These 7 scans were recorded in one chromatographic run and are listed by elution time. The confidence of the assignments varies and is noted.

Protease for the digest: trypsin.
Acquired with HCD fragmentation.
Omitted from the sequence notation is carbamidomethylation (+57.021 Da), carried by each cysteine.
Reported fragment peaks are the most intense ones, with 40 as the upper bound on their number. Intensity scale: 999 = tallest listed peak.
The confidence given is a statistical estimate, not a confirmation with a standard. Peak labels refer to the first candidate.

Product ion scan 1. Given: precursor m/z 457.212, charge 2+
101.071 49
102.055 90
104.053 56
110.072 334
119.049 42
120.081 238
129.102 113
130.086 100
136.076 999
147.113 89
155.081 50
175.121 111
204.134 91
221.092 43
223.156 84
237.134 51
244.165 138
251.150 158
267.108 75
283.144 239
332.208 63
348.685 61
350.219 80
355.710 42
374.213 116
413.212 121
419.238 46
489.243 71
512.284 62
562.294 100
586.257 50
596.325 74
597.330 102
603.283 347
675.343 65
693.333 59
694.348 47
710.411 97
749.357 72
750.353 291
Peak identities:
175.121,y(1)+
749.357,y(6)+
221.092,b(2)+
101.071,imm(Q)
102.055,imm(E)
136.076,imm(Y)
Interpretation: YGQEYPR at M+1, probability 30%; else YGMGTAASR, probability 25%

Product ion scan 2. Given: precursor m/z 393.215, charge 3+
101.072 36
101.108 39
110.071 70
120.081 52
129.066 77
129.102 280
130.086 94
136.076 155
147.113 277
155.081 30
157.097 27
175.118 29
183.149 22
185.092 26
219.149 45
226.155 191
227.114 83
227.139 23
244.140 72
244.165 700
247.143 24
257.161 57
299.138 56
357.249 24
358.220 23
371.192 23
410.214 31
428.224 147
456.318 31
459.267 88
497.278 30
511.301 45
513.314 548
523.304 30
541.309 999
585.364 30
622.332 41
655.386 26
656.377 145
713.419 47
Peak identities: no assignments
Interpretation: not identified

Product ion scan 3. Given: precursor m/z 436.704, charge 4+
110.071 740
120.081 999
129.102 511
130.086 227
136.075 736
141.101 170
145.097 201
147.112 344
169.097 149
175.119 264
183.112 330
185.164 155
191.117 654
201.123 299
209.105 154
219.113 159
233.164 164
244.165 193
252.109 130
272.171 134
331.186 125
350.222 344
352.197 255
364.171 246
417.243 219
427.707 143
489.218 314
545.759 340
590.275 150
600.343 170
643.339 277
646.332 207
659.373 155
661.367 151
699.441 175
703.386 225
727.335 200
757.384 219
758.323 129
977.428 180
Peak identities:
147.112,y(1)+
129.102,y(1)-H2O+
130.086,y(1)-NH3+
757.384,y(7)-H2O+
110.071,imm(H)
Interpretation: CENLHLDSENINTGK, probability 25%

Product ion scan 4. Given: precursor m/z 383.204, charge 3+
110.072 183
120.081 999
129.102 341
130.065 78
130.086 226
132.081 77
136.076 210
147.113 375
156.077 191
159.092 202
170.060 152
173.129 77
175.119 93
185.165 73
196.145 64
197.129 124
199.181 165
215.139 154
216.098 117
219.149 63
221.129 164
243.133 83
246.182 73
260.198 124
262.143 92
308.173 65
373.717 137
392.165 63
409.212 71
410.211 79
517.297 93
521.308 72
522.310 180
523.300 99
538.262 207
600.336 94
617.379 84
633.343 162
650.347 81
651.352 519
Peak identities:
156.077,y(1)+
633.343,y(6)+
373.717,y(7)++
308.173,y(3)-H2O+
110.072,imm(H)
159.092,imm(W)
Interpretation: WSQIAVHAVH, probability 60%

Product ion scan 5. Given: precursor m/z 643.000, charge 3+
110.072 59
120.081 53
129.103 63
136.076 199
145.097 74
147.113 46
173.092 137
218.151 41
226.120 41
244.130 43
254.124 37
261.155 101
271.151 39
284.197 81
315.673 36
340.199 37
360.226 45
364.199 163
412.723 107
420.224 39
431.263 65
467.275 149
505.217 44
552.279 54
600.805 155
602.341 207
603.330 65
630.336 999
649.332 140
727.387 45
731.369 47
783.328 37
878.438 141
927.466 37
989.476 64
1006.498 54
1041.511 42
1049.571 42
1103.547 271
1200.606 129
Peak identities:
147.113,y(1)+
1006.498,y(8)+
1103.547,y(9)+
552.279,y(9)++
1200.606,y(10)+
600.805,y(10)++
727.387,b(7)+
364.199,b(7)++
412.723,b(8)++
129.103,y(1)-H2O+
989.476,y(8)-NH3+
244.130,a(3)+
340.199,internal-PNK
110.072,imm(H)
136.076,imm(Y)
Interpretation: SSPNKRGPPTYN(deam)EHITK, probability 30%

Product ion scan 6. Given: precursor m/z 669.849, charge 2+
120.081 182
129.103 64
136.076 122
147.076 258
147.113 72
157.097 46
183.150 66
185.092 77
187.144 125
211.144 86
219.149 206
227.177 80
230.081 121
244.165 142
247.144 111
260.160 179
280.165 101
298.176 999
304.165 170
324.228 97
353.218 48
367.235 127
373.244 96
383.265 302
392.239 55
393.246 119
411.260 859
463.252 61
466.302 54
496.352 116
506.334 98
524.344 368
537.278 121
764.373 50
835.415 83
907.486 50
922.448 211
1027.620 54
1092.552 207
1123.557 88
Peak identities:
147.113,y(1)+
463.252,y(4)+
764.373,y(7)+
835.415,y(8)+
922.448,y(9)+
1092.552,y(11)+
247.144,b(2)+
304.165,b(3)+
129.103,y(1)-H2O+
219.149,a(2)+
120.081,imm(F)
Interpretation: VFGLSADSVTSQK, probability 99%
Molecular formula: C58H95N15O21 | Bonds covered: 7 of 12 | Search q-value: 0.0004

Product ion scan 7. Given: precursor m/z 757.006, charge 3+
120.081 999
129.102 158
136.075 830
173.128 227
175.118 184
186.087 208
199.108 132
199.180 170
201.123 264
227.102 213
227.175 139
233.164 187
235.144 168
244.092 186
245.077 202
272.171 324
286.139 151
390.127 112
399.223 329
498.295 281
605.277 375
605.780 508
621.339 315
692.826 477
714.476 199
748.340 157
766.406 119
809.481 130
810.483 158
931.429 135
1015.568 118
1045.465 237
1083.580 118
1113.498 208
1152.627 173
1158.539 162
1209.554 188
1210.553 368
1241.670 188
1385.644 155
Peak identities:
175.118,y(1)+
931.429,y(7)+
1045.465,y(8)+
1158.539,y(9)+
692.826,y(11)++
245.077,b(2)+
390.127,b(3)-H2O+
120.081,imm(F)
136.075,imm(Y)
Interpretation: EDYFLTDPELNDEDLFHR at M+1, probability 90%
Molecular formula: C101H142N24O36 | Bonds covered: 6 of 17 | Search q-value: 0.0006